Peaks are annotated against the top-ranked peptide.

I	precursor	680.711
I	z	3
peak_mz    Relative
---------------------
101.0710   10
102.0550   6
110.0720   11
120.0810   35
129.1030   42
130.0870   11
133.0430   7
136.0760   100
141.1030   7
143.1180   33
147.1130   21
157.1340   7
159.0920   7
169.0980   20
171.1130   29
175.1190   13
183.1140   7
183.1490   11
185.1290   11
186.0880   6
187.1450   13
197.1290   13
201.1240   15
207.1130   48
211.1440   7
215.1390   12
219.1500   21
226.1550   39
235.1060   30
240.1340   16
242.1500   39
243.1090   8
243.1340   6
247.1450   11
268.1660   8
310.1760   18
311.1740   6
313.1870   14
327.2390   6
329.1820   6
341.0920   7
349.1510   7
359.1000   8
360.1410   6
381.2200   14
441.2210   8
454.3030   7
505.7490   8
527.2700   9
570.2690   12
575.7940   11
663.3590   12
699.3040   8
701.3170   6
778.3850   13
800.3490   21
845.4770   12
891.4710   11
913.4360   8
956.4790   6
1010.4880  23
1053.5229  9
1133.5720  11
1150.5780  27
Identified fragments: 102.0550 imm E, 120.0810 imm F, 129.1030 y1-H2O, 130.0870 y1-NH3, 136.0760 imm Y, 143.1180 a2, 147.1130 y1, 171.1130 b2, 240.1340 internal APA, 242.1500 b3, 310.1760 y2, 311.1740 internal APAA, 527.2700 y9 2+, 575.7940 y10 2+, 891.4710 y17-NH3 2+, 956.4790 y8, 1053.5229 y9, 1150.5780 y10
First choice: GLALAPAAPKPPPTAETFYK
How sure: highly likely, 90%
Runners-up: none
Modified residues: none | Theoretical neutral mass: 2039.1092 Da | Bond coverage: 7 of 19 | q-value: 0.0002 | Protein: Mitogen activated protein kinase kinase 2 (mek-2, V5ILY0) | Taxon: Neurospora crassa | Precursor neutral mass: 2039.111 Da

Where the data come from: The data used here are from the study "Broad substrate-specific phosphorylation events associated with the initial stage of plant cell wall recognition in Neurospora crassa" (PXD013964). The sample comes from Neurospora crassa. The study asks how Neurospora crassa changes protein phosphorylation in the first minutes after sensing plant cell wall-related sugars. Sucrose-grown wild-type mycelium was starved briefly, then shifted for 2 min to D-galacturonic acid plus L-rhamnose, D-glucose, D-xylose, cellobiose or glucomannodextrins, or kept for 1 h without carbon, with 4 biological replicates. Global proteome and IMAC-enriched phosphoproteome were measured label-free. The sample: strain: FGSC 2489; genotype: wild type; medium: Vogel's salts, pre-grown on 2% sucrose; treatment: D-galacturonic acid + L-rhamnose; dose: 1 mM each; time: 2 minute. Digestion: trypsin. Instrument used: Q Exactive.